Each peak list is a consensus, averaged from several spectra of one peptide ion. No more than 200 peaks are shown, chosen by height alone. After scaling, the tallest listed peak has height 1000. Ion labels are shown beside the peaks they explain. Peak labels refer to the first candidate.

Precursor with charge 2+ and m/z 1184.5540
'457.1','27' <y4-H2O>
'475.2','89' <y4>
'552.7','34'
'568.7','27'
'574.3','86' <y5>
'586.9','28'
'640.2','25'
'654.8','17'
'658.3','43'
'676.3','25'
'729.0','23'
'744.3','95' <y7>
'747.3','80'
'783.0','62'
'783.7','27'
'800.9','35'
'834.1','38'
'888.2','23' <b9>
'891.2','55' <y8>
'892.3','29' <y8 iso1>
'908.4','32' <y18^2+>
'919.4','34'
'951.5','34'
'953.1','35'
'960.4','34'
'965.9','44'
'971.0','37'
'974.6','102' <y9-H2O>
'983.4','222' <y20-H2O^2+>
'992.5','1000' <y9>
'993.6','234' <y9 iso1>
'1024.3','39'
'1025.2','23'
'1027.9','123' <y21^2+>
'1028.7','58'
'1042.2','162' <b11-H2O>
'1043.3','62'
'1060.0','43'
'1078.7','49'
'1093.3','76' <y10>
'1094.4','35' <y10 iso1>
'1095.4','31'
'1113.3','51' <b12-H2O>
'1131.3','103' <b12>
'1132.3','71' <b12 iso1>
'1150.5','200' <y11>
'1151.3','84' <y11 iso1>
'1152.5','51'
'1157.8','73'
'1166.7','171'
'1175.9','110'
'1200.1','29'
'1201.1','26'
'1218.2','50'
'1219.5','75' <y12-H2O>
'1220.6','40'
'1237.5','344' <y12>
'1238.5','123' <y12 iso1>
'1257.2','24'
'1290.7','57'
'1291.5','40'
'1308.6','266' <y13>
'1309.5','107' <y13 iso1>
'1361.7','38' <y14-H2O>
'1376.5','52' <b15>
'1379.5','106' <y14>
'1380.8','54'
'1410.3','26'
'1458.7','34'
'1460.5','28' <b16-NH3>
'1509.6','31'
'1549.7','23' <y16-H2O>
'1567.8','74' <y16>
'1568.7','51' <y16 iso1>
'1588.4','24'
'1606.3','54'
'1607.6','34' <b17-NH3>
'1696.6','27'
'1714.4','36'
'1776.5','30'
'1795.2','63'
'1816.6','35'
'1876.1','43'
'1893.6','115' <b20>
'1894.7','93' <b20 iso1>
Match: Q(pyro)TTAPATM(ox)STAASGTTM(ox)GLVEQAK, 0.99
Modified residues: cyclisation to pyroglutamate on Q1, oxidation on M8 and oxidation on M17 | Chemical formula: C96H162N26O39S2 | Intensity explained: 68% | Bonds covered: 14 of 23 | Protein match: Calcium/calmodulin-dependent protein kinase type II subunit beta (Camk2b, P08413) | Protein positions: 319-342 | Species: Rattus norvegicus

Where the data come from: The specimen is from Rattus norvegicus. MS2 fragmentation method: CID. Expect fragment mass errors of up to 0.5 m/z.